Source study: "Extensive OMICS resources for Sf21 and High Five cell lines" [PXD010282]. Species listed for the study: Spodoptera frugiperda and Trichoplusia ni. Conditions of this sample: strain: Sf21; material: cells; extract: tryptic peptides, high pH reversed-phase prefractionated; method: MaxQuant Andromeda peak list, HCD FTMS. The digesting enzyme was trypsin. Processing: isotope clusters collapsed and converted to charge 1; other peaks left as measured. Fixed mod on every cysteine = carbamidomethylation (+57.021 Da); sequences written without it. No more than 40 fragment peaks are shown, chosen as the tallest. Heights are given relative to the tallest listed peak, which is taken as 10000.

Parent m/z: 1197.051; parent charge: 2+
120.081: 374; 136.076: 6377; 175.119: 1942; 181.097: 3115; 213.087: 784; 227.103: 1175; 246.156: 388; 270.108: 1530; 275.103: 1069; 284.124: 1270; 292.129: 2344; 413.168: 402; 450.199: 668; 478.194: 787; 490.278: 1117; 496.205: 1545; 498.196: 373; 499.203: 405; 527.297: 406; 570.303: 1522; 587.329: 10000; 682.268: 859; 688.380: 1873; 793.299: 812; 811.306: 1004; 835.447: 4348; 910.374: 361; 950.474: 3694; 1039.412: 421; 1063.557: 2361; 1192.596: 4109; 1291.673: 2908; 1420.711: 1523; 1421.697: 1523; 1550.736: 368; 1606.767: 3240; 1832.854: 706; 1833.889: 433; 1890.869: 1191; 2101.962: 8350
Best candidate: YQPDGPEGEEVEIDFTPPFAR [99%]
PTMs: none | Calculated monoisotopic mass: 2392.0859 Da | Matched intensity: 84% | Cleavages seen: 14 of 20 | Species: Spodoptera frugiperda | Order taken from the database: Y1-Q2, P3-G5, P6-E7, G8-E9, P18-F19
Marked peaks:
y5 587.329
y19 2101.962
Y immonium 136.076
y7 835.447
y10 1192.596
y8 950.474
y14 1606.767
y11 1291.673
y9 1063.557
b2 292.129
y1 175.119
y6 688.380
internal PDGPE 496.205
internal PDG 270.108
y12 1420.711
y5-NH3 570.303
internal GPE 284.124
internal PE 227.103
y4 490.278
b2-NH3 275.103
internal PD 213.087
y16 1832.854
internal PEGE 413.168
y2 246.156
F immonium 120.081